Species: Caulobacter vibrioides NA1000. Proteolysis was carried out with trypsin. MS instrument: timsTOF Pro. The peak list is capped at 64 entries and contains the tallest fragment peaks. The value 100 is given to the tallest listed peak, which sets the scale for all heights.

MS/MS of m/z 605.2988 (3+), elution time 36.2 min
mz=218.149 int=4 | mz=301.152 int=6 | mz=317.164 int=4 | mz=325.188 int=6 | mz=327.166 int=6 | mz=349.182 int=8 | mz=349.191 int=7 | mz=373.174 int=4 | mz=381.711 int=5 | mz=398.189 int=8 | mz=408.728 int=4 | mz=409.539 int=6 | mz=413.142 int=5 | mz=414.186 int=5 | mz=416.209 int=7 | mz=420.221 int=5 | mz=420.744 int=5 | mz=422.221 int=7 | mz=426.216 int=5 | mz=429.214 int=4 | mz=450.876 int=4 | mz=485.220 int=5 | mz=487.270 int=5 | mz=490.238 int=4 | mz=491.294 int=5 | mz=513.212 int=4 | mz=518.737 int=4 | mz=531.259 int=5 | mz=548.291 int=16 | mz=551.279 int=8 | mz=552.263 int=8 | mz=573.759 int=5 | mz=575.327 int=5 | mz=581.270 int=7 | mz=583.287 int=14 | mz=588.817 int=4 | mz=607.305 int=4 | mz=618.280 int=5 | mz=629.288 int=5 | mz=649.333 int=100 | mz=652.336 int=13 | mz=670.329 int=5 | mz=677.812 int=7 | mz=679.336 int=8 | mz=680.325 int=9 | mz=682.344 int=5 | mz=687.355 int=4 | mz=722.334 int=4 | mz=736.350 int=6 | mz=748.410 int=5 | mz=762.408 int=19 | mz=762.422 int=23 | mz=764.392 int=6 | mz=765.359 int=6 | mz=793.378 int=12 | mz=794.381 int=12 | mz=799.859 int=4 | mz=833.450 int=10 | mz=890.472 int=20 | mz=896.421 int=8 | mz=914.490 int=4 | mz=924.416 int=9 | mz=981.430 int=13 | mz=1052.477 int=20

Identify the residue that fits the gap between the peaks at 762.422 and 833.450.
For a gap of 71.028, the match is alanine (A), with residue mass 71.037.

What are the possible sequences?
GAWGHAVGGMGAITQAMAK
ID confidence: 99%

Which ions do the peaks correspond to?
y2: 218.149
int. TQA: 301.152
y3: 349.191
y7 2+: 381.711
y4: 420.221
y5-NH3: 531.259
y5: 548.291
b13 2+: 583.287
y6: 649.333
b7: 679.336
b8: 736.350
y7: 762.422
b9: 793.378
y8: 833.450
y9: 890.472
a10: 896.421
b10: 924.416
b11: 981.430
b12: 1052.477

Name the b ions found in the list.
b7, b8, b9, b10, b11, b12 and b13.